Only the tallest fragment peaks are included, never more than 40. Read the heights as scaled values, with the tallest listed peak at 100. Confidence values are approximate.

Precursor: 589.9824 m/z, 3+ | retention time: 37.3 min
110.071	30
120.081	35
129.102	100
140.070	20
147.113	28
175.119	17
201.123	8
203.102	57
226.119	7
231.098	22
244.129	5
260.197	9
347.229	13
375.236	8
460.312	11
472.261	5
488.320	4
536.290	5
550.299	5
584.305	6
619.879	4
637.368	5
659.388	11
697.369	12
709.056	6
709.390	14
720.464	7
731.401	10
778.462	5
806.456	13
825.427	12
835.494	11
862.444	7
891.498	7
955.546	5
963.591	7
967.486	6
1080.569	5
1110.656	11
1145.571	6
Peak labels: 110.07 (H immonium), 120.08 (F immonium), 175.12 (y1), 472.26 (b7 2+), 536.29 (b8 2+), 550.30 (y4), 584.31 (prec-NH3 3+), 659.39 (b5), 697.37 (y5), 778.46 (a6), 806.46 (b6), 825.43 (y6)
Possible identities: {"RIFLEFHQFFLDR": 0.99}
Mods: none
Theoretical neutral mass: 1766.9257 Da
Precursor error: -0.2 ppm
Intensity explained: 28%
Bonds covered: 6 of 12
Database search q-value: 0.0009
Protein match: Rho guanine nucleotide exchange factor 12 (ARHGEF12, Q9NZN5)
Observed mass: 1766.925 Da
Residues the ladder does not order: R1-E5, F10-D12

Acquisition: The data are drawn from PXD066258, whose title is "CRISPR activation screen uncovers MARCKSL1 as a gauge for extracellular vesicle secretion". The sample is from Homo sapiens. Protease: trypsin. Acquired with HCD fragmentation.